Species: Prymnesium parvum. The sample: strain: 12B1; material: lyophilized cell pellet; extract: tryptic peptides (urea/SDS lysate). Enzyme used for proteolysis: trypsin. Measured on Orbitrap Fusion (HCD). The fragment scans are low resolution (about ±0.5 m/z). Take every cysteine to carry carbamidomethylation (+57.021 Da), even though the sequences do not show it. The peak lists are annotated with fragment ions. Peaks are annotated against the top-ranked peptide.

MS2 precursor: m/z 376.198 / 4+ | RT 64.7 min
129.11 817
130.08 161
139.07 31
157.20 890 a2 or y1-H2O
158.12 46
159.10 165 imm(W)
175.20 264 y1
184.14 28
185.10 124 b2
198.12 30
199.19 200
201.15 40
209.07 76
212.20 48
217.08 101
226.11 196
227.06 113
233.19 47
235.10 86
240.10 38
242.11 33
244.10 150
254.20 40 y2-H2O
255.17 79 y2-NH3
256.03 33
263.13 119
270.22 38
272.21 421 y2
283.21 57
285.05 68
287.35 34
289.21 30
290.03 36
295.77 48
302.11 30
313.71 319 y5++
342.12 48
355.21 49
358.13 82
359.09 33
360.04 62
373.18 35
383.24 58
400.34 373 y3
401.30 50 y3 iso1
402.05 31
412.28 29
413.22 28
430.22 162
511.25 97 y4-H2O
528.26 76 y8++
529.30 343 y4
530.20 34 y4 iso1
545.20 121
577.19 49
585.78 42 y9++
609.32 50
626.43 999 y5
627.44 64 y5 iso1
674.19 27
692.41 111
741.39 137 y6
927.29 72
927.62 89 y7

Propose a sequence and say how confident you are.
* AIFDKWDPEKPR (very high)

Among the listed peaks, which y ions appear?
y1, y2, y3, y4, y5, y6, y7, y8 and y9.

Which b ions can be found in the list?
b2.

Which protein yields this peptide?
Uncharacterized protein (AB1Y20_022078, A0AB34JF42), residues 46 to 57.